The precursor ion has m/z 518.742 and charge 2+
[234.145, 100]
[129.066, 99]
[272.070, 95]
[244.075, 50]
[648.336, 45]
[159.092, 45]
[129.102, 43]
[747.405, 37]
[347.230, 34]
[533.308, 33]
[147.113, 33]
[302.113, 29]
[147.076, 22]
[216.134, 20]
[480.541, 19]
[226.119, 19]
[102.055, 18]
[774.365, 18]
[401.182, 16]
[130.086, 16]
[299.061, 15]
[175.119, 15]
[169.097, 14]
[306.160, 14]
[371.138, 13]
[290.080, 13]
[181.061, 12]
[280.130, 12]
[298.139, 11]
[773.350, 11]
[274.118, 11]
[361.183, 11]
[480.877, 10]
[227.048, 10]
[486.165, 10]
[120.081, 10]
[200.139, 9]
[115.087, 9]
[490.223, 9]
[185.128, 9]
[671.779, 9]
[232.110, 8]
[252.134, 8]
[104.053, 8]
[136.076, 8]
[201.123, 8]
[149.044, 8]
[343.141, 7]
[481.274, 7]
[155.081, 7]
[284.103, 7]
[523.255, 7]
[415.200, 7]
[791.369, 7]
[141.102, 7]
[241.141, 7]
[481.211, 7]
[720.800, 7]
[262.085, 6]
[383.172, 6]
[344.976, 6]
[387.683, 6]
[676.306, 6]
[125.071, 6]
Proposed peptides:
  EC[Carbamidomethyl]VDWLSK: 0.99
Theoretical neutral mass: 1035.4695 Da
Intensity explained: 53%
Bonds covered: 6 of 7
Residues whose order the peaks leave open: E1-C2
Assignments:
102.055,a1
129.102,y1-H2O
130.086,y1-NH3
147.113,y1
159.092,W immonium
201.123,internal LS
216.134,y2-H2O
234.145,y2
262.085,a2
272.070,b2-H2O
274.118,internal DW-CO
290.080,b2
302.113,internal DW
347.230,y3
371.138,b3-H2O
401.182,internal VDW
415.200,internal DWL
486.165,b4-H2O
533.308,y4
648.336,y5
747.405,y6

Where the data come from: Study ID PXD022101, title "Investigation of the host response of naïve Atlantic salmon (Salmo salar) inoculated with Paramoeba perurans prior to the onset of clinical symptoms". Organism(s): Salmo salar. Experimental condition: material: blood serum. Cleaved with trypsin. Instrument: Q Exactive; fragmentation: HCD.